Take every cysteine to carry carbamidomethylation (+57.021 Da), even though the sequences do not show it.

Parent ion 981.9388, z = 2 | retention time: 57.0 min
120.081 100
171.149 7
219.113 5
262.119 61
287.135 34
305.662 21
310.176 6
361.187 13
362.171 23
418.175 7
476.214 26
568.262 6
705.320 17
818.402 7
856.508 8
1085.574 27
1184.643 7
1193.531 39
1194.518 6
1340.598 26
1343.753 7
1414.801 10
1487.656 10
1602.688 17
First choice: [Carbamyl]-AFVDFFSQCLHEEYK
How sure: 0.85
PTMs: carbamylation on the N-terminus
Elemental formula: C90H123N21O27S
Explained intensity: 72%
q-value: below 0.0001
Taxon: Mus musculus
Precursor neutral mass: 1961.863 Da
Order not shown by the fragments: A1-F2, S7-C9, Y14-K15
What each peak is: y2 at 310.176, y4 at 568.262, y5 at 705.320, y6 at 818.402, y9 at 1193.531, y10 at 1340.598, y11 at 1487.656, y12 at 1602.688, b2 at 262.119, b3 at 361.187, b4 at 476.214, int(FVD) at 362.171, imm(F) at 120.081

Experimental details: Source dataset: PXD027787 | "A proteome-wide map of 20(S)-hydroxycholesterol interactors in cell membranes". Taxon: Mus musculus. Conditions of this sample: strain: NIH3T3; material: cell lysate; extract: biotinylated 20(S)-hydroxycholesterol probe pulldown. Proteins were subjected to digestion with trypsin. Note that fragmentation was by HCD.